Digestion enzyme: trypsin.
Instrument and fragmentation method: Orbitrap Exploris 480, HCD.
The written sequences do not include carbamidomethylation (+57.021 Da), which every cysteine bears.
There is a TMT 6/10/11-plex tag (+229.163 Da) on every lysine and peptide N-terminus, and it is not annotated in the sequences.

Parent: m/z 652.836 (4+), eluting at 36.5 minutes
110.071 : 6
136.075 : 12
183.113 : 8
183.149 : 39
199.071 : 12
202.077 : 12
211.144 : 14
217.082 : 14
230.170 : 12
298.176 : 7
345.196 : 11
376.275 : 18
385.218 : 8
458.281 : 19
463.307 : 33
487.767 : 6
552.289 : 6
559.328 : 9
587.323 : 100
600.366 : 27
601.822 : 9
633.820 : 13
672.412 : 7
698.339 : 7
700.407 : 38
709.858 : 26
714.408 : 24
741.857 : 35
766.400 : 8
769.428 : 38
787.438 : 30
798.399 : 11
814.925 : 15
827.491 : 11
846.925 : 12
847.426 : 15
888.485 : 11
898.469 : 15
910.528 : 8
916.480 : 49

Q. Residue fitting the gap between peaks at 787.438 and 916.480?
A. With a residue mass of 129.043, glutamate (E) matches the gap of 129.042.

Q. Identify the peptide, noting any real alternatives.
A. DLEISEPLSEYEM[Oxidation]LNHSK [almost certain]

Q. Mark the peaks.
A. 110.071 imm H; 136.075 imm Y; 183.149 PL-CO internal; 199.071 SE-H2O internal; 211.144 PL internal; 217.082 SE internal; 230.170 cleaved tag; 298.176 PLS internal; 345.196 b1; 376.275 y1; 458.281 b2; 463.307 y2; 487.767 y6^2; 552.289 y7^2; 559.328 a3; 587.323 b3; 600.366 y3; 601.822 y8-CH4SO^2; 633.820 y8^2; 672.412 a4; 698.339 y9^2; 700.407 b4; 709.858 y10-CH4SO^2; 714.408 y4; 741.857 y10^2; 766.400 y11-CH4SO^2; 769.428 b5-H2O; 787.438 b5; 798.399 y11^2; 814.925 y12-CH4SO^2; 827.491 y5; 846.925 y12^2; 847.426 y12^2 iso1; 888.485 a6; 898.469 b6-H2O; 910.528 y6-CH4SO; 916.480 b6

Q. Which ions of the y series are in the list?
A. y1, y2, y3, y4, y5, y6, y7, y8, y9, y10, y11 and y12.

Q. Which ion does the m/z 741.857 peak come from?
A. The peak at m/z 741.857 is assigned to y10^2, which represents the last 10 residues (SEYEMLNHSK), charge 2+.